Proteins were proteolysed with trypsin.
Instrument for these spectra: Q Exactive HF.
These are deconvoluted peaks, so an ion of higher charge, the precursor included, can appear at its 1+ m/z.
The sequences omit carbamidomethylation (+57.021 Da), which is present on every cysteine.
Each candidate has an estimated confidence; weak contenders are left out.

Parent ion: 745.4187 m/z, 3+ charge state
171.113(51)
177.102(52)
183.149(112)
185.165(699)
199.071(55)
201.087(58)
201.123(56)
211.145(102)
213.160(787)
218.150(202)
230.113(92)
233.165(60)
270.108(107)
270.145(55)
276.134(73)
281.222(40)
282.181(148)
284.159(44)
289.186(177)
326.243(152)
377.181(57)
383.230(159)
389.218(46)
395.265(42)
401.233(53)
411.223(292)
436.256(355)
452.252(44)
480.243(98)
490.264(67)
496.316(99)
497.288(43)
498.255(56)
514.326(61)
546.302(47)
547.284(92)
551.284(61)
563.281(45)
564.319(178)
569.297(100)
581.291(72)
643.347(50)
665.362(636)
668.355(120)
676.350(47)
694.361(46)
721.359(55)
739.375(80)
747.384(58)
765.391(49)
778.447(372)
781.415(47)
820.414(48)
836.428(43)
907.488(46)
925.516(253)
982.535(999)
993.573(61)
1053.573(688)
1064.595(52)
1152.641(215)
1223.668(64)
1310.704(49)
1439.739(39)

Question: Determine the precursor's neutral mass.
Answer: By the relation M = (m/z − 1.00728) × 3, M is 2233.234 Da.

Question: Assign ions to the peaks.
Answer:
218.150	y2
289.186	y3
436.256	y4
564.319	y5
665.362	y6
778.447	y7
925.516	y8
982.535	y9
1053.573	y10
1152.641	y11
1223.668	y12
1310.704	y13
1439.739	y14
213.160	b2
326.243	b3
514.326	b5
201.123	y2-NH3
547.284	y5-NH3
747.384	y15-NH3++
395.265	b4-H2O
496.316	b5-H2O
993.573	b10-H2O
1064.595	b11-H2O
185.165	a2
171.113	int. AV
183.149	int. PL-CO
201.087	int. AE
211.145	int. PL
230.113	int. TQ
276.134	int. QF
282.181	int. PLA
377.181	int. TQF
383.230	int. TPLA
389.218	int. AGFL
411.223	int. PLAE
490.264	int. FLTQ
498.255	int. PLAES
569.297	int. PLAESA

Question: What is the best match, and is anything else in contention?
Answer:
* VLISTPLAESAVAGFLTQFAAK [firm]